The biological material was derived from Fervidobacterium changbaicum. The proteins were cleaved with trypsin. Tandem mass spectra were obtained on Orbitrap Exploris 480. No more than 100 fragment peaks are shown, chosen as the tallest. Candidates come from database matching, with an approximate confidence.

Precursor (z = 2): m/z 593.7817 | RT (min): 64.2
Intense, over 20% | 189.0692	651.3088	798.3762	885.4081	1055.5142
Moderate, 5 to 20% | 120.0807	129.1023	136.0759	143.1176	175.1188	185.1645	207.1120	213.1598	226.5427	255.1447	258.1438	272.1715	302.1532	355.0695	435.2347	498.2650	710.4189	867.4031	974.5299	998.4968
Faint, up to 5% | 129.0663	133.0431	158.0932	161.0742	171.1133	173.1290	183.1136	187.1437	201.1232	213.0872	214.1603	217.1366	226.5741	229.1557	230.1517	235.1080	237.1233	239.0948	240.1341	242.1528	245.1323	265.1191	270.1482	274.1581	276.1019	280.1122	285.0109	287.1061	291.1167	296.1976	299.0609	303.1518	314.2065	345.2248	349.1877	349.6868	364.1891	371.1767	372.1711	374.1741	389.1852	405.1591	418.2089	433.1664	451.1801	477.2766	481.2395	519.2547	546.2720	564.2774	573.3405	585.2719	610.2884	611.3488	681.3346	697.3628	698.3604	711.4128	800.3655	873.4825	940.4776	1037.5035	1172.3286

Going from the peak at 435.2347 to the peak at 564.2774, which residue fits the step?
A gap of 129.0427 fits glutamate (E), residue mass 129.0426.

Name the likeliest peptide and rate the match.
MGISFSEYPR
Confidence in the match: high

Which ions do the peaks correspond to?
175.1188 → y1 +R
272.1715 → y2 +P
435.2347 → y3 +Y
564.2774 → y4 +E
651.3088 → y5 +S
798.3762 → y6 +F
885.4081 → y7 +S
998.4968 → y8 +I
1055.5142 → y9 +G
189.0692 → b2 +MG
302.1532 → b3 +I
389.1852 → b4 +S
158.0932 → y1-NH3
255.1447 → y2-NH3
418.2089 → y3-NH3
546.2720 → y4-H2O
867.4031 → y7-H2O
1037.5035 → y9-H2O
519.2547 → y9-H2O 2+
371.1767 → b4-H2O
161.0742 → a2
274.1581 → a3
585.2719 → parent-NH3 2+
143.1176 → internal-GI-CO
171.1133 → internal-GI
173.1290 → internal-IS-CO
183.1136 → internal-IS-H2O
201.1232 → internal-IS
207.1120 → internal-SF-CO
235.1080 → internal-SF
240.1341 → internal-GIS-H2O
258.1438 → internal-GIS
451.1801 → internal-SFSE
120.0807 → imm. F
136.0759 → imm. Y

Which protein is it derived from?
ABC transporter permease (CBS1_04835, A0ABX5QSH0), residues 154 to 163.

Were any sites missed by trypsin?
The peptide contains none.